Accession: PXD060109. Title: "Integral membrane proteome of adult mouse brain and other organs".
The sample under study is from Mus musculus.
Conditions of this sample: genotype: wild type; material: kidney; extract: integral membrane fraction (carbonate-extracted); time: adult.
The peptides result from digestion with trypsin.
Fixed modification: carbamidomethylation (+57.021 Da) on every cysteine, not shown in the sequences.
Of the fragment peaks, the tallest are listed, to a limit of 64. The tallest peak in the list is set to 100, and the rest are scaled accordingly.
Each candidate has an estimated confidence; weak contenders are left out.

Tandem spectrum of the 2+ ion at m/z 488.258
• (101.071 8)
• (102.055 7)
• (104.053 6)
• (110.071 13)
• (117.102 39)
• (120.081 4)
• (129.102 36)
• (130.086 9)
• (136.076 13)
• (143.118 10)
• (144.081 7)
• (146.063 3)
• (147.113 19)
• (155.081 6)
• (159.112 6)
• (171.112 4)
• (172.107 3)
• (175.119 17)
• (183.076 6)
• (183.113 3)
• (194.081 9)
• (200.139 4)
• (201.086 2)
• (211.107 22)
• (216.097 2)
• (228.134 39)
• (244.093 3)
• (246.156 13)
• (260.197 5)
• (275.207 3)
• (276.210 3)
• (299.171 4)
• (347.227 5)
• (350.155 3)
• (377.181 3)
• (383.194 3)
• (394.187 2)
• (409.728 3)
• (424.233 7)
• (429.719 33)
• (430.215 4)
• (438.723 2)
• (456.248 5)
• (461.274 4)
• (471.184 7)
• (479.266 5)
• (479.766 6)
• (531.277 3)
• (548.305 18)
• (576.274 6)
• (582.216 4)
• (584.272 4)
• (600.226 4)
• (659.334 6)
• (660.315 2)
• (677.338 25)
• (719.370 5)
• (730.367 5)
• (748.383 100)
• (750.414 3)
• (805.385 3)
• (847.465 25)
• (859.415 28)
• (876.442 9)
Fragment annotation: 147.113 y1 +K | 260.197 y2 +I | 347.227 y3 +S | 461.274 y4 +N | 548.305 y5 +S | 748.383 y7 +AE | 876.442 y8 +Q | 438.723 y8++ | 228.134 b2 +VQ | 299.171 b3 +A | 129.102 y1-H2O | 130.086 y1-NH3 | 531.277 y5-NH3 | 659.334 y6-H2O | 660.315 y6-NH3 | 730.367 y7-H2O | 859.415 y8-NH3 | 429.719 y8-H2O++ | 430.215 y8-NH3++ | 211.107 b2-NH3 | 200.139 a2 | 183.076 int(AE-H2O) | 201.086 int(AE) | 101.071 Q immonium | 102.055 E immonium
Match: VQAESNSIK
Probability: 0.99
Close rivals: -
Mods: none | Monoisotopic mass: 974.5033 Da | Bonds covered: 8 of 8 | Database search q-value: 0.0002 | Protein match: Fibronectin type-III domain-containing protein 3A (Fndc3a, Q8BX90) | Location: 347-355 | Neutral mass: 974.501 Da